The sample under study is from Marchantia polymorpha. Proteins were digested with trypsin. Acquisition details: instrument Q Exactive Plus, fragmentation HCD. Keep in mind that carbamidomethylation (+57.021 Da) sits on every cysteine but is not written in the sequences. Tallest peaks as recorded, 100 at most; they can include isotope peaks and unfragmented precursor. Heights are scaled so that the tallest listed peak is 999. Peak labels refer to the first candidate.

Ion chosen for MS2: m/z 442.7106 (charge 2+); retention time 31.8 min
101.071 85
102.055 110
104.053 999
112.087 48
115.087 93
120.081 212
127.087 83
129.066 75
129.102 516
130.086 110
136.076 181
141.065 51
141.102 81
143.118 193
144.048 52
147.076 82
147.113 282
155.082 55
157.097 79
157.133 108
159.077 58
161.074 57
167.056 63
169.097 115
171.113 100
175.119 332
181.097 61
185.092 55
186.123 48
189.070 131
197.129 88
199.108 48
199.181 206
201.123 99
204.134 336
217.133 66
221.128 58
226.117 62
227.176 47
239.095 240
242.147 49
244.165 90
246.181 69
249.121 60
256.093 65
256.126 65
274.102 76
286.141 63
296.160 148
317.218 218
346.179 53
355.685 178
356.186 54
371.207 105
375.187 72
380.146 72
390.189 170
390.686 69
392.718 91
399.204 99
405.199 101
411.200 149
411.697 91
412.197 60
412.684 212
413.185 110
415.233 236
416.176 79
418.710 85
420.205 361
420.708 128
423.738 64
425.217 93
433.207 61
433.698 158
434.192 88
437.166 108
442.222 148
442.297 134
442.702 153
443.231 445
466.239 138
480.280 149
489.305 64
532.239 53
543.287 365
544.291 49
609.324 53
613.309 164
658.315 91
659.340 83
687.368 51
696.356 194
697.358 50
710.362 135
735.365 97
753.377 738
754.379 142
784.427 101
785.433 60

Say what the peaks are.
102.055 (E immonium), 104.053 (M immonium), 129.102 (y1-H2O), 130.086 (y1-NH3), 136.076 (Y immonium), 147.113 (y1), 161.074 (a2), 186.123 (y2-H2O), 189.070 (b2), 204.134 (y2), 256.093 (internal-GSE-H2O), 274.102 (internal-GSE), 296.160 (y5-H2O²⁺), 317.218 (y3), 380.146 (internal-SEY), 437.166 (internal-GSEY), 480.280 (y4), 609.324 (y5), 696.356 (y6), 697.358 (y6 isotope), 735.365 (y7-H2O), 753.377 (y7), 754.379 (y7 isotope)

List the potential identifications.
MGSEYLGK
Estimated confidence: fairly confident, 90%
Lower-ranked matches: none

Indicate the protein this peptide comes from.
Dynamin-related protein 1E (Mp_4g10080, A0AAF6B8B5), residues 277 to 284 (not unique: other genes encoding it, 1).

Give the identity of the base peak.
The peak at m/z 104.053 is assigned to M immonium, which represents the immonium ion of methionine.